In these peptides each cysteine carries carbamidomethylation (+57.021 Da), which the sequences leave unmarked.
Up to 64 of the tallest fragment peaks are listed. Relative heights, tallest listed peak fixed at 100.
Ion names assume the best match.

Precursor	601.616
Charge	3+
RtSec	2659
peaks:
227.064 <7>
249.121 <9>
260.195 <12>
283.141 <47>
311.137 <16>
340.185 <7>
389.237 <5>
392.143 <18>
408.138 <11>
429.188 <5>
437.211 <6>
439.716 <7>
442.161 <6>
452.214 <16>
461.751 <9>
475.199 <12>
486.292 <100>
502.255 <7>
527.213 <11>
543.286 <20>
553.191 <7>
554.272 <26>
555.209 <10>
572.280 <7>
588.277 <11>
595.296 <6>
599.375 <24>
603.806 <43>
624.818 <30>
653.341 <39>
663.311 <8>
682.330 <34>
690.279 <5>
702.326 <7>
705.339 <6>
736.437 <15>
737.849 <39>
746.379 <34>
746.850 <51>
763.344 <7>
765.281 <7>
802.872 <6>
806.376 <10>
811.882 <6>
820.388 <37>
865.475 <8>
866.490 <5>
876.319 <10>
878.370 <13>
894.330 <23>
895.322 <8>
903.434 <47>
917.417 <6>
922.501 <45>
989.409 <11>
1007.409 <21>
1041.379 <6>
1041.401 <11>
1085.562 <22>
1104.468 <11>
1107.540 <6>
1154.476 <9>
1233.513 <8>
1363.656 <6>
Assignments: {"260.195": "y2", "283.141": "a2", "311.137": "b2", "340.185": "int(IPE)", "389.237": "y3", "392.143": "int(FED)", "408.138": "int(EDY)", "437.211": "int(GEHI)", "442.161": "int(DYY)", "461.751": "y8++", "486.292": "y4", "527.213": "a4", "543.286": "y9++", "555.209": "b4", "599.375": "y5", "624.818": "y10++", "682.330": "y11++", "736.437": "y6", "737.849": "y12-H2O++", "746.850": "y12++", "811.882": "y13-NH3++", "820.388": "y13++", "865.475": "y7", "922.501": "y8", "1085.562": "y9", "1363.656": "y11"}
What it could be:
1. YFEDYYGEHIPEIK, probability 99%
Chemical formula: C86H115N17O26; Theoretical neutral mass: 1801.8199 Da; Matched intensity: 55%; Backbone bonds with an ion: 12 of 13; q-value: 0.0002; Order not shown by the fragments: I13-K14

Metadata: The origin of the sample is Candidatus Lokiarchaeum ossiferum. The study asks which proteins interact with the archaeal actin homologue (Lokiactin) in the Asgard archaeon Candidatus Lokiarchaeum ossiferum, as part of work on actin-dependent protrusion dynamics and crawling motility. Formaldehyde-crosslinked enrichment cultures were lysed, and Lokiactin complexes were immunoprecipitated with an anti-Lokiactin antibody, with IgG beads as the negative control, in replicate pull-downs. Recorded for this sample: material: formaldehyde-crosslinked cell lysate; treatment: anti-Lokiactin antibody pull-down; extract: immunoprecipitation, on-bead digest. Protease for the digest: trypsin. Source instrument: timsTOF HT.